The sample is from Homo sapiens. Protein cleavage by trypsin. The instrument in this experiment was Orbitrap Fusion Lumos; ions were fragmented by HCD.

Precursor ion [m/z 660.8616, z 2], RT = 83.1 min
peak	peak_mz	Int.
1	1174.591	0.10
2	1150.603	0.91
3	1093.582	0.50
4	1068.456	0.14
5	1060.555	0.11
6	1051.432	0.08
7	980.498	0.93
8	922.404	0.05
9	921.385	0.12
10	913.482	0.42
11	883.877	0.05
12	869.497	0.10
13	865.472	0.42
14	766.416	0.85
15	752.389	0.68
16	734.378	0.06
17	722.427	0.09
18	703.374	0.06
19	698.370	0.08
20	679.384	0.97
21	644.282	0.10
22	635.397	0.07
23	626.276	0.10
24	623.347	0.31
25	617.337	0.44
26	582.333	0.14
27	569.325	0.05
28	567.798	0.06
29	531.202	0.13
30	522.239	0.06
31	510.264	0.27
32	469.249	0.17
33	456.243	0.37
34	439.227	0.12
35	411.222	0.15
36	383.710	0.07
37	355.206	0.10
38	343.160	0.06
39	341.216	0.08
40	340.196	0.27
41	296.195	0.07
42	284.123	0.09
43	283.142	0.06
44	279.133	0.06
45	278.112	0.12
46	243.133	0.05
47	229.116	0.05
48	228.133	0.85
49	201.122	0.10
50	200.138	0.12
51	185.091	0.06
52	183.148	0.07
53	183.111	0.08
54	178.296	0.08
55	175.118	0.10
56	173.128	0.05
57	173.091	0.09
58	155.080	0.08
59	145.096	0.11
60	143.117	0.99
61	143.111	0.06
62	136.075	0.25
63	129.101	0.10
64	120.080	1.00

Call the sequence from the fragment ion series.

Precursor m/z = 660.8616, charge = 2+, neutral mass = 1319.709 Da.

y ions: C-terminus first, starting mass water plus a proton (19.018):
y1 175.118: +156.100 = R
y3 439.227: +264.109 = a gap that could be T + Y
y4 510.264: +71.037 = A
y5 623.347: +113.083 = L/I
y6 752.389: +129.042 = E
y7 865.472: +113.083 = L/I
y8 980.498: +115.026 = D
y9 1093.582: +113.084 = L/I
y10 1150.603: +57.021 = G
From the last y ion to the whole peptide (MH+): 170.11 = L/I with the terminal +57.02

Series: b; read from: N-terminus; start: a proton (1.007):
b2 228.133: +227.126 = a gap that could be A + R, or L/I + N, or Q + V
b3 341.216: +113.083 = L/I
b4 456.243: +115.027 = D
b5 569.325: +113.082 = L/I
b6 698.370: +129.045 = E

Putting the steps together: [+57.0215]-LGLDLELA{264.109}R. This is not a full sequence. Read L as L or I.

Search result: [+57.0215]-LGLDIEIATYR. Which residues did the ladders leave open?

264.109: TY, 264.111 by calculation
Peptide mass: 1319.709 Da (calculated).

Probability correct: 0.90
Peak labels: imm Y at 136.075 | a1 at 143.117 | AT-CO internal at 145.096 | AT-H2O internal at 155.080 | AT internal at 173.091 | y1 at 175.118 | a2 at 200.138 | LD-CO internal at 201.122 | b2 at 228.133 | LD internal at 229.116 | IE internal at 243.133 | b3 at 341.216 | y3 at 439.227 | b4 at 456.243 | y4 at 510.264 | b5 at 569.325 | y5 at 623.347 | b6 at 698.370 | y6-H2O at 734.378 | y6 at 752.389 | y7 at 865.472 | y8 at 980.498 | y9 at 1093.582 | y10 at 1150.603